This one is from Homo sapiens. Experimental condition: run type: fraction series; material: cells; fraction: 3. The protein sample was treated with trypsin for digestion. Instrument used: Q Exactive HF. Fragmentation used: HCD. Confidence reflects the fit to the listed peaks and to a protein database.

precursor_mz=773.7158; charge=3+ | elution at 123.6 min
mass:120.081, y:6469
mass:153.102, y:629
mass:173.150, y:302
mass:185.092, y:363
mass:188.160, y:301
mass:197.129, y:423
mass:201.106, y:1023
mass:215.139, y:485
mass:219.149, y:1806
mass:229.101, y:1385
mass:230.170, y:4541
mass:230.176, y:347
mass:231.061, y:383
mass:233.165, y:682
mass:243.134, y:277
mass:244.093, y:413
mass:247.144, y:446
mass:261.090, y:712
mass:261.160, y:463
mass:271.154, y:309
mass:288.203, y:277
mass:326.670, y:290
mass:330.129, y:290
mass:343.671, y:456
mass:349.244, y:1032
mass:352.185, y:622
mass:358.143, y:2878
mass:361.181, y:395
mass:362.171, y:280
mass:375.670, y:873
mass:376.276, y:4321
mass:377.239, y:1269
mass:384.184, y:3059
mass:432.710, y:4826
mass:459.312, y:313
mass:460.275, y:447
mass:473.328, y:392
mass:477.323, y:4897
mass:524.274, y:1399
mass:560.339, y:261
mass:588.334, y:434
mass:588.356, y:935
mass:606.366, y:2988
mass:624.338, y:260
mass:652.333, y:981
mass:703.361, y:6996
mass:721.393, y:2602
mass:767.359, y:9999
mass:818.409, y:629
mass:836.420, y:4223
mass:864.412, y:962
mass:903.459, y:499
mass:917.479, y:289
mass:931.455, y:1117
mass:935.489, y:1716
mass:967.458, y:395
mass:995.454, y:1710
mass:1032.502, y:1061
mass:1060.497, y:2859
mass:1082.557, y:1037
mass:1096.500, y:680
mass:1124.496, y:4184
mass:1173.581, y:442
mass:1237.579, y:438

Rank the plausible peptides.
[TMT6plex]-FM[Oxidation]QDPMEIFVDDETK[TMT6plex]
Probability: 0.99

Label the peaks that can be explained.
  376.276 y1
  477.323 y2
  606.366 y3
  721.393 y4
  836.420 y5
  935.489 y6
  1082.557 y7
  377.239 b1
  524.274 b2
  652.333 b3
  767.359 b4
  864.412 b5
  995.454 b6
  1124.496 b7
  1237.579 b8
  459.312 y2-H2O
  588.356 y3-H2O
  818.409 y5-H2O
  917.479 y6-H2O
  460.275 b2-CH4SO
  588.334 b3-CH4SO
  703.361 b4-CH4SO
  931.455 b6-CH4SO
  1060.497 b7-CH4SO
  1173.581 b8-CH4SO
  349.244 a1
  624.338 a3
  967.458 a6
  1096.500 a7
  201.106 internal PM-CO
  215.139 internal EI-CO
  219.149 internal FV-CO
  229.101 internal PM
  231.061 internal DD
  233.165 internal IF-CO
  243.134 internal EI
  244.093 internal QD
  247.144 internal FV
  261.090 internal ME
  261.160 internal IF
  330.129 internal VDD
  358.143 internal PME
  362.171 internal FVD
  120.081 immonium F
  230.170 intact tag

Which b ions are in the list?
b1, b2, b3, b4, b5, b6, b7 and b8.

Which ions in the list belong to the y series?
y1, y2, y3, y4, y5, y6 and y7.

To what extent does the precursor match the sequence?
Theory gives m/z 773.7145; the error is then +1.7 ppm.